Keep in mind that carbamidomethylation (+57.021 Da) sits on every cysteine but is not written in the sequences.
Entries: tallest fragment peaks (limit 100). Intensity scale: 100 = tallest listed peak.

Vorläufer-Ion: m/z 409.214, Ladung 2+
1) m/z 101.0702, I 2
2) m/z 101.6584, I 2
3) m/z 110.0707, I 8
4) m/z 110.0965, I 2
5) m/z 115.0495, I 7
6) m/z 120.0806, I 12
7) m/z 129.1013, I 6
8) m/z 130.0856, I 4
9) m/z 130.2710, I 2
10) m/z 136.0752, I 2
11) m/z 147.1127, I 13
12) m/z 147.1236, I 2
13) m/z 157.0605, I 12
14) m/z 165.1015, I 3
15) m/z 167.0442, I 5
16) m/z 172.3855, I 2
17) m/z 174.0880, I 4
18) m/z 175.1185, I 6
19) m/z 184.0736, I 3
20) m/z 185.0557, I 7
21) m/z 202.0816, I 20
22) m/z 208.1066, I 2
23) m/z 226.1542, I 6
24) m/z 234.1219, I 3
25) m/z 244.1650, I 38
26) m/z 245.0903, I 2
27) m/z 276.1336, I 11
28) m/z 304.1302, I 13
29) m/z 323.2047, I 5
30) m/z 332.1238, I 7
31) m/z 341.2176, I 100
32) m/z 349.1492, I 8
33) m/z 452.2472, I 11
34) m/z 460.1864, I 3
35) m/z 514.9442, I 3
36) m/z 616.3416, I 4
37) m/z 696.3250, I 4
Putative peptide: SNFQPPK (confident)
Modified residues: none
Elemental formula: C37H56N10O11
Explained intensity: 77%
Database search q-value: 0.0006
Neutral mass: 816.413 Da
Fragment ions: 101.0702 (immonium Q), 120.0806 (immonium F), 129.1013 (y1-18), 130.0856 (y1-17), 147.1127 (y1), 174.0880 (a2), 184.0736 (b2-18), 185.0557 (b2-17), 202.0816 (b2), 226.1542 (y2-18), 244.1650 (y2), 276.1336 (int(FQ)), 323.2047 (y3-18), 332.1238 (b3-17), 341.2176 (y3), 349.1492 (b3), 452.2472 (y4-17), 460.1864 (b4-17), 616.3416 (y5)

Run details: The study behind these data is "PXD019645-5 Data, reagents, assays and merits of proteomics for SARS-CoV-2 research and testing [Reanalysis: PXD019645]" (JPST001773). The digesting enzyme was trypsin. MS instrument: Orbitrap Fusion Lumos.